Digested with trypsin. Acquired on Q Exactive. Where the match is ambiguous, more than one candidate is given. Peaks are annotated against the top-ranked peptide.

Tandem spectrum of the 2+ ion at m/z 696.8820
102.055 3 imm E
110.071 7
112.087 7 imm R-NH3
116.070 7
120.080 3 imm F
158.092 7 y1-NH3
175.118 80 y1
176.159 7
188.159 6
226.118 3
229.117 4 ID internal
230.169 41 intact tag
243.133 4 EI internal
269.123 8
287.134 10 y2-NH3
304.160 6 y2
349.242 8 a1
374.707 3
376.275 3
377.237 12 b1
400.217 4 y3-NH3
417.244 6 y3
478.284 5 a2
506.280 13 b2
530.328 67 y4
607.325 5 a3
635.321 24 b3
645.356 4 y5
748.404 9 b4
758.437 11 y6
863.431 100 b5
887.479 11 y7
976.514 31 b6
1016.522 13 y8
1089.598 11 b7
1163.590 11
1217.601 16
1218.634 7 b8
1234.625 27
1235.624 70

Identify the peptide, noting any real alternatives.
(+229.16)-FEEIDIIER
Est. probability: 0.99

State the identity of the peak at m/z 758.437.
Assignment for m/z 758.437: y6, i.e. the last 6 residues (IDIIER), charge 1+.

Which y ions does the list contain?
y1, y2, y3, y4, y5, y6, y7 and y8.

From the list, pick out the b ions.
b1, b2, b3, b4, b5, b6, b7 and b8.